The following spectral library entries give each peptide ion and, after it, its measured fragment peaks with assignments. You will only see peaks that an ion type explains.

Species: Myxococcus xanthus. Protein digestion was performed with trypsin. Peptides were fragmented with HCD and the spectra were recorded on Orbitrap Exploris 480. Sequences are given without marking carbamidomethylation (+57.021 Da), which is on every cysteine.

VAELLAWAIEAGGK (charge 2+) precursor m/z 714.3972
> 300.154   64 (b3)
> 332.194   29 (y4)
> 413.241   29 (b4)
> 461.236   32 (y5)
> 645.357   66 (y7)
> 831.434   79 (y8)
> 902.474   100 (y9)
> 1015.557   62 (y10)
How sure: 99%

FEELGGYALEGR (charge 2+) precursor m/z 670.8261
> 277.118   60 (b2)
> 406.159   41 (b3)
> 474.265   9 (y4)
> 545.305   21 (y5)
> 708.367   12 (y6)
> 765.384   25 (y7)
> 822.408   100 (y8)
> 935.492   37 (y9)
> 1064.534   37 (y10)
How sure: 99%

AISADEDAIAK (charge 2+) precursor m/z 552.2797
> 254.150   8 (b3-H2O)
> 272.161   7 (b3)
> 331.235   6 (y3)
> 402.273   7 (y4)
> 431.139   5 (internal ADED)
> 517.296   4 (y5)
> 543.286   5 (prec-H2O++)
> 628.340   11 (y6-H2O)
> 646.339   7 (y6)
> 702.284   5 (b7)
> 761.369   25 (y7)
> 832.405   16 (y8)
> 901.430   4 (y9-H2O)
> 919.437   100 (y9)
How sure: 90%